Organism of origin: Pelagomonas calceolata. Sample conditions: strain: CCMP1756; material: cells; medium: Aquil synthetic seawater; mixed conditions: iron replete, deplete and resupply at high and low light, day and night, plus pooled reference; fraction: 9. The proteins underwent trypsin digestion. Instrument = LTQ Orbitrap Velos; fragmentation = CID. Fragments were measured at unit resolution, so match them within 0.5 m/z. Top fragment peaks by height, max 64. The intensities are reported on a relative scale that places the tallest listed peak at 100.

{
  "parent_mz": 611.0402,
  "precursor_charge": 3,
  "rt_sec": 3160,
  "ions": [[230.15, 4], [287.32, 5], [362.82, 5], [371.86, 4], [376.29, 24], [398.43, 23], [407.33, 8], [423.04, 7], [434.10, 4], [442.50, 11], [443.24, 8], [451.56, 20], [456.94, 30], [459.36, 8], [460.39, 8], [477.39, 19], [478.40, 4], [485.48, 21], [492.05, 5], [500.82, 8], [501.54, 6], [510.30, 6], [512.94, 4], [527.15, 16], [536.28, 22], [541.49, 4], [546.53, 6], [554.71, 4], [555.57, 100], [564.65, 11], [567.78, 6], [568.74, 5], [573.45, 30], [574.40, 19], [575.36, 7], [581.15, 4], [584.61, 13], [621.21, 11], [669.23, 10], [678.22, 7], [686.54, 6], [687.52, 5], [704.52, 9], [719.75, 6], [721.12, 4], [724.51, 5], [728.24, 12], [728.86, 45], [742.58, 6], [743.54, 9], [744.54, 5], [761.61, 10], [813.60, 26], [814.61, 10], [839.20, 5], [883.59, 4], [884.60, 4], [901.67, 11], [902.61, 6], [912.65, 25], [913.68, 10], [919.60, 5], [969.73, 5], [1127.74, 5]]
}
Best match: [TMT6plex]-LALGGTAVGTGLNTK[TMT6plex] (prob. 99%)
Precursor error: +0.4 ppm
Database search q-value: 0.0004
Organism: Pelagomonas calceolata
Explained peaks: 376.29 = y(1)+, 398.43 = b(7)-H2O++, 407.33 = b(7)++, 451.56 = y(7)-H2O++, 456.94 = b(8)++, 459.36 = y(2)-H2O+, 477.39 = y(2)+, 478.40 = y(2)+ 13C, 485.48 = b(9)++, 527.15 = b(10)-H2O++ or b(3)+, 536.28 = b(10)++ or y(9)-H2O++, 555.57 = b(11)-H2O++, 564.65 = b(11)++, 573.45 = y(3)-H2O+, 584.61 = b(4)+, 621.21 = b(12)++, 669.23 = b(13)-H2O++, 686.54 = y(4)-H2O+, 704.52 = y(4)+, 724.51 = b(6)-H2O+, 728.86 = b(14)++, 742.58 = b(6)+, 743.54 = y(5)-H2O+, 761.61 = y(5)+, 813.60 = b(7)+, 814.61 = b(7)+ 13C, 912.65 = b(8)+, 913.68 = b(8)+ 13C, 919.60 = y(7)+, 969.73 = b(9)+, 1127.74 = b(11)+